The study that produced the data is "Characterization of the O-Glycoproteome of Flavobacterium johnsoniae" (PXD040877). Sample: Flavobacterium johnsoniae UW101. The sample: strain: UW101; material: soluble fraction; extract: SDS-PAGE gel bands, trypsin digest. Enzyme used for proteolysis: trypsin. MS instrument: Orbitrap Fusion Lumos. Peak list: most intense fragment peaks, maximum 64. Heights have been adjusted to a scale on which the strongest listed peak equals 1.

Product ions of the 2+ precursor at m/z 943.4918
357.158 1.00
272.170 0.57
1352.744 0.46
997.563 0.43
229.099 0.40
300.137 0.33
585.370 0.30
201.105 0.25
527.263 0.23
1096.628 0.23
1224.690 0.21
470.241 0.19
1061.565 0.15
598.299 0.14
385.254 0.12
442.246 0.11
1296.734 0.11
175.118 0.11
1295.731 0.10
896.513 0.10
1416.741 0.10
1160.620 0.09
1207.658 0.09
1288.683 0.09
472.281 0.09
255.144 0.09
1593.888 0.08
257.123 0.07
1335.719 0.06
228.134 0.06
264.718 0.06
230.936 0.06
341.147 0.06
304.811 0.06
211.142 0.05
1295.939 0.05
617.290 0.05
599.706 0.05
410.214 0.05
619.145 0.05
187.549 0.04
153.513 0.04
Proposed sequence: (+26)-MAAGLGAQVTIM(ox)DLSLPR, probability 90%
Mods: an acetaldehyde adduct on the N-terminus and oxidation on M12
Intensity explained: 90%
Bonds covered: 13 of 17
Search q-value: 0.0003
From protein: Alanine dehydrogenase (Fjoh_0022, A5FP13)
Residues: 186-203
Measured neutral mass: 1884.969 Da
Residues whose order the peaks leave open: M1-A2, T10-D13
Labelled peaks: 175.12 -> y1, 201.11 -> a2, 211.14 -> internal LP, 228.13 -> internal QV, 229.10 -> b2, 255.14 -> y2-NH3, 257.12 -> internal GAQ, 272.17 -> y2, 300.14 -> b3, 357.16 -> b4, 385.25 -> y3, 442.25 -> a5, 470.24 -> b5, 472.28 -> y4, 527.26 -> b6, 585.37 -> y5, 598.30 -> b7, 896.51 -> y8-CH4SO, 997.56 -> y9-CH4SO, 1061.57 -> y9, 1096.63 -> y10-CH4SO, 1160.62 -> y10, 1224.69 -> y11-CH4SO, 1288.68 -> y11, 1295.73 -> y12-CH4SO, 1296.73 -> y12-CH4SO isotope, 1352.74 -> y13-CH4SO, 1416.74 -> y13, 1593.89 -> y16-CH4SO